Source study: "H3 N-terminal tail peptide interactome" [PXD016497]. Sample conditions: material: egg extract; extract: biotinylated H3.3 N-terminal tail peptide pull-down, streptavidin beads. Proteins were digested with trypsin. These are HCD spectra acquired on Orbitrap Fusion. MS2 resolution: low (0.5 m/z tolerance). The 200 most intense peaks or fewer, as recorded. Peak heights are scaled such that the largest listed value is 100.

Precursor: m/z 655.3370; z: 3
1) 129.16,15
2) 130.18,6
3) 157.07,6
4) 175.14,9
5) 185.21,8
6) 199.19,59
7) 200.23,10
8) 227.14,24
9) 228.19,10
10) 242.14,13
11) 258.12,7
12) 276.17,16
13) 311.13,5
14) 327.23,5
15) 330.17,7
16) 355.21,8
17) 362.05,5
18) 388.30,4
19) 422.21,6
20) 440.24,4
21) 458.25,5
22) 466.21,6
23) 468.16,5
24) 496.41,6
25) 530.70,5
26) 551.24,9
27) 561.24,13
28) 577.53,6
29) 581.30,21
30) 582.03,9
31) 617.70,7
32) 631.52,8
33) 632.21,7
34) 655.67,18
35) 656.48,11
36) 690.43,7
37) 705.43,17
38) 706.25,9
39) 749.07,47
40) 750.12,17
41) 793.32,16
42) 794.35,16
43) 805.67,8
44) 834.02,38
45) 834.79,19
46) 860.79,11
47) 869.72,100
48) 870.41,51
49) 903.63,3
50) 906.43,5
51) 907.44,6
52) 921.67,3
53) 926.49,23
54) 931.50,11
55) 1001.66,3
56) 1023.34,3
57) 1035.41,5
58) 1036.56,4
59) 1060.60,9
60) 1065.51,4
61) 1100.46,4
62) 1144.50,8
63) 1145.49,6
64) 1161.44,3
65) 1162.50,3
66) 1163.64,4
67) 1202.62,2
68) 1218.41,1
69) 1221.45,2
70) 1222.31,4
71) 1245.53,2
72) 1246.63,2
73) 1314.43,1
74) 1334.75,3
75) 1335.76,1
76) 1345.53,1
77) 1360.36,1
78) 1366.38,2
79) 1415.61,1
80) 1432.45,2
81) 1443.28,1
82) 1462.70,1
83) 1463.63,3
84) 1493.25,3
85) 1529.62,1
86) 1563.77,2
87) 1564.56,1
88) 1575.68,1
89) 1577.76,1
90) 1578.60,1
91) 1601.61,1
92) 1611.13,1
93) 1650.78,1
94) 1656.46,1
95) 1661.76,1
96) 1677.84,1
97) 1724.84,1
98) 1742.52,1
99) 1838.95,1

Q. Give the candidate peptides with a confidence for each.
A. ILAGLSFTPEMQDRETR, probability 0.99

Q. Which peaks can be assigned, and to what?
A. [(157.07, "y1-18"), (175.14, "y1"), (199.19, "a2"), (227.14, "b2"), (258.12, "y2-18"), (276.17, "y2"), (327.23, "a4"), (355.21, "b4"), (561.24, "y4"), (581.30, "y9^2 or b11^2"), (617.70, "y16^3"), (631.52, "y10^2"), (705.43, "y11^2"), (749.07, "y12^2"), (805.67, "y13^2"), (834.02, "y14^2"), (860.79, "y15-18^2 or y15-17^2"), (869.72, "y15^2"), (1144.50, "y9-17"), (1145.49, "y9-17 13C"), (1161.44, "y9")]

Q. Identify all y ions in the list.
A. y1, y2, y4, y9, y10, y11, y12, y13, y14, y15 and y16.

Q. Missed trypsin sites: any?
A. 1 left uncut: after R14.

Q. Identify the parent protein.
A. ATP-binding cassette sub-family F member 1 (abcf1.L, Q66J73), residues 475 to 491 (not unique: other genes encoding it, 1).